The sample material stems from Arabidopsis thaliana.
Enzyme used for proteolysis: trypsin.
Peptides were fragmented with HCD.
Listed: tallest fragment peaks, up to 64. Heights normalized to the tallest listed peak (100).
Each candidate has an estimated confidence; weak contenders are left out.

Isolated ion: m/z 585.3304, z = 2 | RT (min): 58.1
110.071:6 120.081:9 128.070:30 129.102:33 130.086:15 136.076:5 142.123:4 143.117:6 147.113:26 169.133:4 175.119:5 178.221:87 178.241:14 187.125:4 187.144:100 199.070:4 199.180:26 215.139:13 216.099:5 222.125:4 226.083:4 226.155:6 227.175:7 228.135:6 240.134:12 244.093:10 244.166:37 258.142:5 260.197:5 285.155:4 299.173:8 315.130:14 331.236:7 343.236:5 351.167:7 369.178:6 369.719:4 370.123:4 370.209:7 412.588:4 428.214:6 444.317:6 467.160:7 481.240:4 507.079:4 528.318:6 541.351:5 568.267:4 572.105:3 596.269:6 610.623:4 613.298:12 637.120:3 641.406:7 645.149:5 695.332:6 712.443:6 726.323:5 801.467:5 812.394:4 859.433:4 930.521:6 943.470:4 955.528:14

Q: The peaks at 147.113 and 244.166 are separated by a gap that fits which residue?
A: Gap of 97.053 observed, consistent with residue mass 97.053 for proline (P).

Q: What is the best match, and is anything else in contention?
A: TINEALNAVPK
Assignment confidence: 0.99
Alternative assignments: n/a

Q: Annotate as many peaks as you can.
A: 147.113 y1 +K, 244.166 y2 +P, 343.236 y3 +V, 528.318 y5 +NA, 641.406 y6 +L, 712.443 y7 +A, 955.528 y9 +NE, 215.139 b2 +TI, 129.102 y1-18, 130.086 y1-17, 226.155 y2-18, 187.144 a2, 285.155 internal-NAV, 299.173 internal-ALN, 315.130 internal-NEA, 370.209 internal-ALNA, 428.214 internal-INEA

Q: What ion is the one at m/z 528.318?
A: The ion observed at m/z 528.318 is y5. It represents the last 5 residues (NAVPK), charge 1+.

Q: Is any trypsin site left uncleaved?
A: It has none.